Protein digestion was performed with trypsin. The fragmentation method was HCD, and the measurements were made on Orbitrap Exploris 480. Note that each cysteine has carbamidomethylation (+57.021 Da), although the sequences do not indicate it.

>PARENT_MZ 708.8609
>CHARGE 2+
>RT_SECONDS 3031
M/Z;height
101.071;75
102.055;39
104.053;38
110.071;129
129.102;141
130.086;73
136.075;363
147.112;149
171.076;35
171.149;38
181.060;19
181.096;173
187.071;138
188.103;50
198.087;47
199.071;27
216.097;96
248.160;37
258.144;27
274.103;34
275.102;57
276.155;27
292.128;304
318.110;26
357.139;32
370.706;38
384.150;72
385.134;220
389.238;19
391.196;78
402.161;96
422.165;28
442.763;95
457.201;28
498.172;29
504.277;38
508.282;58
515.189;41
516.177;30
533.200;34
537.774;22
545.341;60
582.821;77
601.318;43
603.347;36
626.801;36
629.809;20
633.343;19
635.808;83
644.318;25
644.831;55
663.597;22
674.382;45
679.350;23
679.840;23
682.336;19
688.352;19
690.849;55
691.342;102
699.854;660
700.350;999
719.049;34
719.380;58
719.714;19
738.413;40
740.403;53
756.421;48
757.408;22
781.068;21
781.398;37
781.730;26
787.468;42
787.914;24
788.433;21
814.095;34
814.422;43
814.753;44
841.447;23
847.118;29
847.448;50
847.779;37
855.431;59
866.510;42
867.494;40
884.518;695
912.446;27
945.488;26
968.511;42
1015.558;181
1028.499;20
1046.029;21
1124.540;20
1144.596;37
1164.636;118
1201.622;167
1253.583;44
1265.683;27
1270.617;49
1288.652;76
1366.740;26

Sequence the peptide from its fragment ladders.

The precursor m/z of 708.8609 at charge 2+ translates to a neutral mass of 1415.707 Da.

The y ions, taken from the C-terminus, build up from water plus a proton (19.018):
y1 147.112: +128.094 = K
y2 276.155: +129.043 = E
y3 389.238: +113.083 = L/I
y4 545.341: +156.103 = R
y5 674.382: +129.041 = E
y6 787.468: +113.086 = L/I
y7 884.518: +97.050 = P
y8 1015.558: +131.040 = M
y9 1144.596: +129.038 = E
y10 1201.622: +57.026 = G
y11 1288.652: +87.030 = S
End of the y ladder to MH+: 128.06 = Q

b series, read from the N-terminus, starting from a proton (1.007):
b2 216.097: +215.090 = a mass that would fit N + T, or Q + S
b(n) 402.161: +186.064 = a mass that would fit W, or A + D, or E + G
b(n) 533.200: +131.039 = M
b(n) 1270.617: +737.417 = a gap that this step does not resolve
Whole peptide (MH+, less water) minus the last b ion: 128.09 = K

The match is the peptide QSGEMPLERLEK. Its calculated mass is 1415.708 Da. Note that the steps do not separate L from I.

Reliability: 0.99
Interpreted peaks: 147.112 y1, 276.155 y2, 389.238 y3, 545.341 y4, 674.382 y5, 787.468 y6, 884.518 y7, 442.763 y7^2, 1015.558 y8, 508.282 y8^2, 1144.596 y9, 1201.622 y10, 601.318 y10^2, 1288.652 y11, 644.831 y11^2, 216.097 b2, 402.161 b4, 533.200 b5, 1270.617 b11, 635.808 b11^2, 129.102 y1-H2O, 130.086 y1-NH3, 258.144 y2-H2O, 866.510 y7-H2O, 867.494 y7-NH3, 198.087 b2-H2O, 199.071 b2-NH3, 384.150 b4-H2O, 385.134 b4-NH3, 515.189 b5-H2O, 516.177 b5-NH3, 1124.540 b10-NH3, 1253.583 b11-NH3, 626.801 b11-H2O^2, 101.071 a1, 188.103 a2, 699.854 precursor-H2O^2, 700.350 precursor-NH3^2, 187.071 internal GE, 274.103 internal SGE, 318.110 internal GEM, 738.413 internal PLERLE, 102.055 E immonium, 104.053 M immonium
Apparently also in the isolation window: YQVVADHKSEVHATTPVLDHVNAATK, 4+, precursor 708.37. Ions: 248.160 y2, 292.128 b2, 391.196 b3, 504.277 y5, 603.347 y6, 740.403 y7, 855.431 y8, 968.511 y9, 1164.636 y11, 1265.683 y12